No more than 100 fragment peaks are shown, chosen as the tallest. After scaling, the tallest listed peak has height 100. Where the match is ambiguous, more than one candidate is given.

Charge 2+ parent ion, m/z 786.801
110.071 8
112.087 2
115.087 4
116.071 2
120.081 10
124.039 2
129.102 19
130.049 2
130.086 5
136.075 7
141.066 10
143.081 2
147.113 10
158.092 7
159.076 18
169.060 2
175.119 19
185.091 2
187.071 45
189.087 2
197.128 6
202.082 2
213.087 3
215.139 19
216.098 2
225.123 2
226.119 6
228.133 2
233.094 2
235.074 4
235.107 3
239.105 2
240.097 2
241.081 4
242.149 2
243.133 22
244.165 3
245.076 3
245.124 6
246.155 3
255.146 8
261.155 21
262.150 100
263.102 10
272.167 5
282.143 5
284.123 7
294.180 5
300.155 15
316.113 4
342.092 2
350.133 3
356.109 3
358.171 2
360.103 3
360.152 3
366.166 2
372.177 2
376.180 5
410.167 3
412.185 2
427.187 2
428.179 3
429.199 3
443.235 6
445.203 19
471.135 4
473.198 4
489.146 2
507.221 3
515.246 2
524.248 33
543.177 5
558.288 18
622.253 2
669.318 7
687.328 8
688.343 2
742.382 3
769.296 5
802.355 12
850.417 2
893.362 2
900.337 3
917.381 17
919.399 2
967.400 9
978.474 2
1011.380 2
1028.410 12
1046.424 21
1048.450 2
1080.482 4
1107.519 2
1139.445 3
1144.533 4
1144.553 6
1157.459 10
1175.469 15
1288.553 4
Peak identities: 147.113: y1, 261.155: y2, 376.180: y3, 543.177: y4, 900.337: y7, 187.071: b2, 300.155: b3, 429.199: b4, 129.102: y1-H2O, 130.086: y1-NH3, 358.171: y3-H2O, 445.203: y4-H3PO4, 558.288: y5-H3PO4, 687.328: y6-H3PO4, 802.355: y7-H3PO4, 917.381: y8-H3PO4, 1046.424: y9-H3PO4, 1175.469: y10-H3PO4, 1288.553: y11-H3PO4, 169.060: b2-H2O, 282.143: b3-H2O, 159.076: a2, 342.092: int. EDD-H2O, 360.103: int. EDD, 372.177: int. ELE, 489.146: int. EEDD
Suggested sequence: GELEEDDEIS[+79.9663]DNK 99%
Modifications: phosphorylation on S10
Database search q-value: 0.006
Species: Spodoptera frugiperda
Observed mass: 1571.587 Da

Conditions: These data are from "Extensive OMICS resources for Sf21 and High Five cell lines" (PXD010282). The study covers Spodoptera frugiperda and Trichoplusia ni. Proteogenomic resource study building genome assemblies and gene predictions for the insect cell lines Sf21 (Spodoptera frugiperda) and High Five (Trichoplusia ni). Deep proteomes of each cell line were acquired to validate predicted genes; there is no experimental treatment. Recorded for this sample: strain: Sf21; material: cells; extract: tryptic peptides, high pH reversed-phase prefractionated; method: MaxQuant Andromeda peak list, HCD FTMS. Proteins were proteolysed with trypsin. Multiply charged fragments may be listed at their singly charged m/z, since the data were charge-deconvoluted.